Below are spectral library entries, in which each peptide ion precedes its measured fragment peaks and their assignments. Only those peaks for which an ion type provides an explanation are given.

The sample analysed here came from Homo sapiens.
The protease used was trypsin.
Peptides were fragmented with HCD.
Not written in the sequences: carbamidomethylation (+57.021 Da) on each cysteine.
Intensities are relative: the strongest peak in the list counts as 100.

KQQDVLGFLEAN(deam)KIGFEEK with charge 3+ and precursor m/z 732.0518
> (101.072, 16) imm Q
> (102.055, 32) imm E
> (120.081, 100) b2-H2O 2+
> (129.102, 83) y1-H2O
> (147.113, 33) y1
> (171.113, 8) internal-LG
> (215.139, 18) internal-LE-CO
> (240.135, 18) b2-NH3
> (243.133, 23) internal-LE
> (244.130, 8) internal-N(deam)K
> (258.145, 22) y2-H2O
> (276.155, 27) y2
> (425.739, 17) y7 2+
> (483.245, 7) y8 2+
> (518.768, 18) y9 2+
> (599.312, 11) b5
> (609.288, 31) y5
> (712.400, 18) b6
> (722.375, 41) y6
> (726.375, 17) precursor-NH3 3+
> (769.419, 31) b7
> (850.465, 16) y7
> (899.467, 8) b8-NH3
> (916.487, 49) b8
> (965.489, 50) y8
> (969.496, 14) y17 2+
> (1029.567, 17) b9
> (1036.529, 37) y9
> (1147.564, 12) y10-H2O
> (1158.604, 7) b10
> (1165.573, 33) y10
> (1278.666, 7) y11
Assignment confidence: confident

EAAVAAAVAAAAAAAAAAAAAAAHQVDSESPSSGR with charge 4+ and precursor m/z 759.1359
> (143.082, 24) internal-AA
> (173.092, 15) a2
> (201.087, 19) b2
> (214.119, 43) internal-AAA
> (242.150, 16) internal-AAV
> (272.124, 48) b3
> (285.156, 36) internal-AAAA
> (313.187, 20) internal-AAVA
> (353.182, 58) b4-H2O
> (371.192, 33) b4
> (424.219, 42) b5-H2O
> (442.230, 23) b5
> (495.256, 26) b6-H2O
> (503.258, 40) y5
> (513.268, 26) b6
> (566.292, 16) b7-H2O
> (584.304, 39) b7
> (590.290, 32) y6
> (643.293, 17) y12 2+
> (683.373, 30) b8
> (714.332, 21) y14 2+
> (749.849, 46) y15 2+
> (754.409, 25) b9
> (785.367, 52) y16 2+
> (806.365, 27) y8
> (820.886, 79) y17 2+
> (825.453, 16) b10
> (856.404, 94) y18 2+
> (891.923, 98) y19 2+
> (921.392, 30) y9
> (927.440, 100) y20 2+
> (962.961, 85) y21 2+
> (998.478, 87) y22 2+
> (1020.458, 18) y10
> (1033.997, 71) y23 2+
> (1069.514, 45) y24 2+
> (1105.035, 31) y25 2+
> (1140.558, 17) y26 2+
> (1148.516, 25) y11
> (1285.578, 18) y12
Assignment confidence: confident

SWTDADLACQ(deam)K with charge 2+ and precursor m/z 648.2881
> (129.103, 8) y1-H2O
> (130.087, 3) y1-NH3
> (147.114, 6) y1
> (159.093, 11) imm W
> (199.073, 2) internal-TD-H2O
> (217.084, 6) internal-TD
> (246.126, 100) a2
> (256.110, 3) b2-H2O
> (258.147, 9) y2-H2O
> (274.121, 73) b2
> (290.082, 4) internal-CQ(deam)
> (300.157, 3) internal-ADL
> (302.100, 3) internal-DAD
> (371.194, 2) internal-ADLA
> (375.168, 6) b3
> (403.150, 7) internal-TDAD
> (415.185, 3) internal-DADL
> (418.180, 3) y3-H2O
> (436.190, 26) y3
> (502.725, 7) y9-H2O 2+
> (507.227, 21) y4
> (595.765, 2) y10-H2O 2+
> (620.314, 24) y5
> (639.283, 3) precursor-H2O 2+
> (735.338, 21) y6
> (806.379, 27) y7
> (921.407, 35) y8
> (1004.440, 6) y9-H2O
> (1022.455, 92) y9
Assignment confidence: confident

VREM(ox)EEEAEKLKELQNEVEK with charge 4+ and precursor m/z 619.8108
> (101.071, 11) imm Q
> (102.055, 54) imm E
> (120.081, 24) b2-NH3 2+
> (129.102, 100) y1-H2O
> (130.086, 26) y1-NH3
> (147.113, 33) y1
> (239.151, 6) b2-NH3
> (256.177, 4) b2
> (258.145, 13) y2-H2O
> (276.154, 8) y2
> (375.225, 6) y3
> (385.219, 4) b3
> (532.255, 7) b4
> (597.301, 5) b5-CH4SO
> (661.296, 9) b5
> (679.394, 4) y11 2+
> (726.341, 6) b6-CH4SO
> (729.340, 4) y6-NH3
> (746.366, 4) y6
> (790.338, 6) b6
> (859.452, 4) y7
> (919.377, 4) b7
Assignment confidence: confident

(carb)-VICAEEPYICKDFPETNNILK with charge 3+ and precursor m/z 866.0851
> (115.087, 92) a1
> (120.081, 62) imm F
> (129.102, 32) y1-H2O
> (133.043, 46) imm C(cam)
> (136.076, 53) imm Y
> (143.082, 80) b1
> (147.113, 30) y1
> (204.081, 21) internal-CA-CO
> (227.103, 14) internal-EP
> (228.135, 18) internal-NI
> (232.075, 35) internal-CA
> (246.127, 14) internal-IC-CO
> (256.165, 57) b2
> (260.196, 25) y2
> (261.122, 22) internal-PY
> (274.122, 55) internal-IC
> (345.159, 17) internal-ICA
> (361.117, 34) internal-CAE
> (416.197, 23) b3
> (464.757, 20) y8 2+
> (490.163, 30) internal-CAEE
> (702.411, 15) y6
> (917.458, 14) y15-H2O 2+
> (926.469, 100) y15 2+
> (928.507, 98) y8
> (982.491, 28) y16-NH3 2+
> (990.986, 25) y16 2+
> (1055.510, 41) y17 2+
> (1058.550, 15) y9-NH3
> (1059.557, 16) y9-NH3 iso1
> (1075.586, 39) y9
> (1091.036, 66) y18 2+
> (1162.536, 18) y19-NH3 2+
> (1171.050, 49) y19 2+
> (1171.545, 81) y19 2+ iso1
> (1190.618, 26) y10
> (1318.690, 18) y11
> (1478.733, 28) y12
Assignment confidence: confident